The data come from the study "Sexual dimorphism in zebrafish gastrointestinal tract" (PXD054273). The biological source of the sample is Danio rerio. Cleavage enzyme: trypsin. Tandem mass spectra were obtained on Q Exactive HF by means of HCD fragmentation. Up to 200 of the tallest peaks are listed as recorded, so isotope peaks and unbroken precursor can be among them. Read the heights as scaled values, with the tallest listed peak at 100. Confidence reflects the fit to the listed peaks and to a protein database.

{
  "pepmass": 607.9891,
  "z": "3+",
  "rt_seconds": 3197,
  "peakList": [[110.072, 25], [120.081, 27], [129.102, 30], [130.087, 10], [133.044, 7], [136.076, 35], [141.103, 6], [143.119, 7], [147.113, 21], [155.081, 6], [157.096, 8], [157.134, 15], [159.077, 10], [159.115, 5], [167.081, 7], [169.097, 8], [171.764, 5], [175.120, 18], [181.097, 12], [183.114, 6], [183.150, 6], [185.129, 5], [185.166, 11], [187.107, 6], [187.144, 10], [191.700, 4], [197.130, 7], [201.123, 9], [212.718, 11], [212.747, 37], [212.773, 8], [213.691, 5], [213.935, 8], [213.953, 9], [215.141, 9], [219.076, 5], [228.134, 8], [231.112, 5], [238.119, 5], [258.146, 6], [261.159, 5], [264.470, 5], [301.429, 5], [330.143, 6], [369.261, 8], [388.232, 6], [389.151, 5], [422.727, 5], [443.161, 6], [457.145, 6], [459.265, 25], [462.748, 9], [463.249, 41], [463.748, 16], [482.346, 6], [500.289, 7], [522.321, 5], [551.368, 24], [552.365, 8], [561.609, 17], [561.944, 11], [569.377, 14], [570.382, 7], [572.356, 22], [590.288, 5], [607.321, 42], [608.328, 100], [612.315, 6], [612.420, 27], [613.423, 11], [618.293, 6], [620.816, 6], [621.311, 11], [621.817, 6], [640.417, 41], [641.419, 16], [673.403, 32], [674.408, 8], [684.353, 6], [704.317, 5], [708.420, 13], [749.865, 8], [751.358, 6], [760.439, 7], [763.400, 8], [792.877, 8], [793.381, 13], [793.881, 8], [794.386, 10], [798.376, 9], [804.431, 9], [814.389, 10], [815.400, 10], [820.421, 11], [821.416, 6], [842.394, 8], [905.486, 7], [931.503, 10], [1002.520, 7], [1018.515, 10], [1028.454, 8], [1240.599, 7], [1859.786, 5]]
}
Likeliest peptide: KQELYTGPTMTLANVR
Posterior probability: 99%
Other candidates: none close
Elemental formula: C79H132N22O25S | Share of listed intensity explained: 18% | Bond coverage: 9 of 15 | Protein match: Collagen alpha-1(XII) chain (col12a1a, A0AB32TBL0) | Residues: 372-387 | Residues whose order the peaks leave open: K1-T6, N14-V15
Assigned peaks:
y1 175.120
y3 388.232
y4 459.265
y5 572.356
y6 673.403
y7 804.431
y8 905.486
y9 1002.520
b6 763.400
b7 820.421
b9 1018.515
b2-H2O++ 120.081
immonium Y 136.076
y6 iso1 674.408